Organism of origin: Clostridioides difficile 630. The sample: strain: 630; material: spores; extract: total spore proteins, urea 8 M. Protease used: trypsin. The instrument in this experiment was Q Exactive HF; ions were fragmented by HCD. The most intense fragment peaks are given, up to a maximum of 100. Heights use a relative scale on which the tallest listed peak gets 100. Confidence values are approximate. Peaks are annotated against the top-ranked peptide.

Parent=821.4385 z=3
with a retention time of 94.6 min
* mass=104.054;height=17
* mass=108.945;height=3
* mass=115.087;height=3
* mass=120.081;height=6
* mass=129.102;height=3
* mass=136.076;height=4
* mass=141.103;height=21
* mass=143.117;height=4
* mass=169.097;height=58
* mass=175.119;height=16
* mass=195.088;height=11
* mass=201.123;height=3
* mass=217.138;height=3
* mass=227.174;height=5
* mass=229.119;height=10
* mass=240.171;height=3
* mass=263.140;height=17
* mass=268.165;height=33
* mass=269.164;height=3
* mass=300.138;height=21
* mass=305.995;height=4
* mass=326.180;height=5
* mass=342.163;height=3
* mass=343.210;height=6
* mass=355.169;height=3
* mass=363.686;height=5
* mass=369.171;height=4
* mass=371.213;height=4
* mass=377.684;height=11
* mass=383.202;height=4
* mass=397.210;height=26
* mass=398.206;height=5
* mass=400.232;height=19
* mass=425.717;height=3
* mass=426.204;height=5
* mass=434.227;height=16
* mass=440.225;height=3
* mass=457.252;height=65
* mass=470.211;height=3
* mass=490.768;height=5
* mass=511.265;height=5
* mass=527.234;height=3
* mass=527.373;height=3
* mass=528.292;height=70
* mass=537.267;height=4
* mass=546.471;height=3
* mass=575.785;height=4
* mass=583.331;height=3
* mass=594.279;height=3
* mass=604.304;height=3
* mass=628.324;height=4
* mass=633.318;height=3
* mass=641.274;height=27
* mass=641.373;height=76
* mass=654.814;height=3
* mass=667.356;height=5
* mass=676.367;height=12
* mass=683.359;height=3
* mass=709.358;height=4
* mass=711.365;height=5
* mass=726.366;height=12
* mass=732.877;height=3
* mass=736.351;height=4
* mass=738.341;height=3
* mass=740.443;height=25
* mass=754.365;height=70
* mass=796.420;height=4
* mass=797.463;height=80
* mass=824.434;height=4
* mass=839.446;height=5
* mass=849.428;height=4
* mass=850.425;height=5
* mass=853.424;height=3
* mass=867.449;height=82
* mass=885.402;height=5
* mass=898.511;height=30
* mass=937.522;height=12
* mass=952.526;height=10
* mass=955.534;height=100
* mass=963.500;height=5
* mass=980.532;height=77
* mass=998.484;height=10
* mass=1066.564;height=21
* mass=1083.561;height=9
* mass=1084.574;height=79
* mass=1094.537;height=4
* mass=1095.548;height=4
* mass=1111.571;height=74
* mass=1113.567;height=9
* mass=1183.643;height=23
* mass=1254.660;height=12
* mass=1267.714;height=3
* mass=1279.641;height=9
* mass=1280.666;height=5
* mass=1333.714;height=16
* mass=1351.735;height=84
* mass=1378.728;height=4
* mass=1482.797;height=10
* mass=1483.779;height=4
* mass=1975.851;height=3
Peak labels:
ion	m/z
y11+	955.534
y15+	1351.735
b9+	867.449
y9+	797.463
y12+	1084.574
b10+	980.532
y7+	641.373
b11+	1111.571
b8+	754.365
y6+	528.292
y5+	457.252
internal-PA	169.097
internal-PAV	268.165
y10+	898.511
b7+	641.274
internal-PAVE	397.210
y8+	740.443
y13+	1183.643
internal-PA-CO	141.103
internal-MPA	300.138
y12-H2O+	1066.564
y4+	400.232
immonium M	104.054
b9++	434.227
y15-H2O+	1333.714
y1+	175.119
a8+	726.366
y11-H2O+	937.522
y15++	676.367
b2+	195.088
b8++	377.684
internal-VE	229.119
y3+	343.210
immonium F	120.081
b9-NH3+	850.425
y6-NH3+	511.265
b10-NH3+	963.500
internal-IL	227.174
b10++	490.768
y3-NH3+	326.180
b11-NH3+ M+1	1095.548
b8-NH3++	369.171
b8-H2O+	736.351
b11-NH3+	1094.537
b9-H2O+	849.428
y4-NH3+	383.202
b14+	1378.728
b6+	527.234
b18-NH3++	853.424
b9-NH3++	425.717
y5-NH3+	440.225
b5+	470.211
internal-VE-CO	201.123
Interpretation: GHFGAGNILIMPAVEGTGVIAGGPAR, 0.99
Mods: none
Monoisotopic mass: 2461.2900 Da
Mass error: +1.5 ppm
Share of listed intensity explained: 86%
Bond coverage: 20 of 25
Precursor neutral mass: 2461.294 Da